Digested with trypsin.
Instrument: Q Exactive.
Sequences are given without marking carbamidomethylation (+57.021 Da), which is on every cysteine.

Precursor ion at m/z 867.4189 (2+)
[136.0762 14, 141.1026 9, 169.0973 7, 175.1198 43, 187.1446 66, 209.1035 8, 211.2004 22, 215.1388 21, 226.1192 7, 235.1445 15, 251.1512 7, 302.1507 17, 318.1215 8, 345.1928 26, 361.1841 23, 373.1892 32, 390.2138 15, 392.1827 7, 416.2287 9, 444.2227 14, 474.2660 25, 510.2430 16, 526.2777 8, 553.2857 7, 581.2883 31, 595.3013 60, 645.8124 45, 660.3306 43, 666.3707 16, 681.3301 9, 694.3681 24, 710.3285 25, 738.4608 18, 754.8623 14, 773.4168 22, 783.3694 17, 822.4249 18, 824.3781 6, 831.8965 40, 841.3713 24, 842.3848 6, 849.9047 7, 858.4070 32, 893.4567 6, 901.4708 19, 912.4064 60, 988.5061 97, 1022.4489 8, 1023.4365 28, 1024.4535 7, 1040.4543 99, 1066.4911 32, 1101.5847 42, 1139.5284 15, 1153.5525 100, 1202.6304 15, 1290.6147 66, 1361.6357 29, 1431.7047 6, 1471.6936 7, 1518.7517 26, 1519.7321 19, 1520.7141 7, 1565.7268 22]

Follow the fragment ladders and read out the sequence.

Converting the precursor at m/z 867.4189 (2+) to neutral mass gives 1732.823 Da.

y ladder as read from the C-terminus, with water plus a proton (19.018) as the base:
y1 175.1198: +156.1020 = R
y? 595.3013: +420.1815 = residues not identified by this step
y? 710.3285: +115.0272 = D
y? 841.3713: +131.0428 = M
y? 912.4064: +71.0351 = A
y? 1040.4543: +128.0479 = Q
y? 1153.5525: +113.0982 = L/I
y? 1290.6147: +137.0622 = H
y? 1361.6357: +71.0210 = A
y? 1565.7268: +204.0911 = possibly F + G
Step from the final y ion to the whole peptide (MH+): 168.10 = possibly A + P

Starting from a proton (1.007), the b series reads from the N-terminus:
b2 169.0973: +168.0900 = possibly A + P
b3 226.1192: +57.0219 = G
b4 373.1892: +147.0700 = F
b5 444.2227: +71.0335 = A
b6 581.2883: +137.0656 = H
b7 694.3681: +113.0798 = L/I
b8 822.4249: +128.0568 = Q
b9 893.4567: +71.0318 = A
b11 1139.5284: +246.0717 = possibly D + M

Combined: [gap 168.0900]GFAHLQAMD[gap 420.1815]R. These steps give only the mass of each gap. L is written for L/I.

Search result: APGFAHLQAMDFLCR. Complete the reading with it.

The gap of 168.0900 is AP, calculated 168.090.
The gap of 420.1815 is FLC(cam), calculated 420.183.
The whole peptide comes to 1732.818 Da, against 1732.823 measured.

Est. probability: 99%
Assigned peaks: y1 175.1198, y4 595.3013, y5 710.3285, y6 841.3713, y7 912.4064, y8 1040.4543, y9 1153.5525, y10 1290.6147, y10^2+ 645.8124, y11 1361.6357, y11^2+ 681.3301, y12^2+ 754.8623, y13 1565.7268, y13^2+ 783.3694, y14^2+ 831.8965, b2 169.0973, b3 226.1192, b4 373.1892, b5 444.2227, b6 581.2883, b7 694.3681, b8 822.4249, b9 893.4567, b11 1139.5284, y2-NH3 318.1215, y8-H2O 1022.4489, y8-NH3 1023.4365, a2 141.1026, a4 345.1928, a5 416.2287, a6 553.2857, a7 666.3707, precursor-H2O^2+ 858.4070, int AH 209.1035, int HL 251.1512, int PGF 302.1507, int PGFAH 510.2430
Likely co-fragmented peptide: TLSDNTLSQIADIADR (2+, m/z 866.94): b2 215.1388, y3 361.1841, y4 474.2660, y6 660.3306, y7 773.4168, y8 901.4708, y9 988.5061, y10 1101.5847, y11 1202.6304, y13 1431.7047